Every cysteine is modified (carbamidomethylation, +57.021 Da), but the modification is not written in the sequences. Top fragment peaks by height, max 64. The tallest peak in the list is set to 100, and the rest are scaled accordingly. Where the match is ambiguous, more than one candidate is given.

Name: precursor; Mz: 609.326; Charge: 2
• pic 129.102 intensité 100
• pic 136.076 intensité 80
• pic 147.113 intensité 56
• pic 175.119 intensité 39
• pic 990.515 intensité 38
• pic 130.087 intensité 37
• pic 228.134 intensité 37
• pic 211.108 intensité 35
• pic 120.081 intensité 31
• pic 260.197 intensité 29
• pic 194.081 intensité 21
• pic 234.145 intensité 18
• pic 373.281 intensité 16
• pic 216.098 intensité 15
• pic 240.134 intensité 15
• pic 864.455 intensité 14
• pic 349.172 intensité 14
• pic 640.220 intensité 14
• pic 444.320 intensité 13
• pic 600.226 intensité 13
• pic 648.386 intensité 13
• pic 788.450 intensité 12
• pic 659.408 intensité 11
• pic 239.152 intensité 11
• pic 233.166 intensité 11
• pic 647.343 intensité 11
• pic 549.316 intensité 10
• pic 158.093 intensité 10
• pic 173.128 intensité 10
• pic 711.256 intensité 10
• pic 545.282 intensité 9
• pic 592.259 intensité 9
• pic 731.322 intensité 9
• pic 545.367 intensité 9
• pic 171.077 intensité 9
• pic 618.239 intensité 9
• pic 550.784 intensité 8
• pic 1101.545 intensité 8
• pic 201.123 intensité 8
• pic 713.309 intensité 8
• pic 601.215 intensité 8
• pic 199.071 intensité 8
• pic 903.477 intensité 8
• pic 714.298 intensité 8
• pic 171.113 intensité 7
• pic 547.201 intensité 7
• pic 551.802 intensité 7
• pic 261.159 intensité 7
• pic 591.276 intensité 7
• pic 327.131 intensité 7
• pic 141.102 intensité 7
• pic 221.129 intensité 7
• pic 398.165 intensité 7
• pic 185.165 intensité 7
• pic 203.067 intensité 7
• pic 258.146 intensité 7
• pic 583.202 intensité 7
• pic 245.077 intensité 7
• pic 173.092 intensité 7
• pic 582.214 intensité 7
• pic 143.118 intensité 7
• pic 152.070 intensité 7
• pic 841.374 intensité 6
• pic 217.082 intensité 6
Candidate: VQSDENTALIK
Confidence: 99%
Bond coverage: 9 of 10; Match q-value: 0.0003; Protein match: VWFA domain-containing protein (TDE_0841, Q73PF8); Residues: 206-216; Observed mass: 1216.637 Da; Order taken from the database: V1-Q2
Annotated peaks: y1 = 147.113, y2 = 260.197, y3 = 373.281, y4 = 444.320, y5 = 545.367, y6 = 659.408, y7 = 788.450, y8 = 903.477, y9 = 990.515, b2 = 228.134, y1-18 = 129.102, y1-17 = 130.087, y10-17 = 1101.545, y10-18^2 = 550.784, b2-17 = 211.108

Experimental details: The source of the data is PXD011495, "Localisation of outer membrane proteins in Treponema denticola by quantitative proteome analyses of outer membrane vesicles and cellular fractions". The biological source of the sample is Treponema denticola ATCC 35405. Conditions of this sample: strain: ATCC 35405. Digested with trypsin. Instrument: Q Exactive, HCD.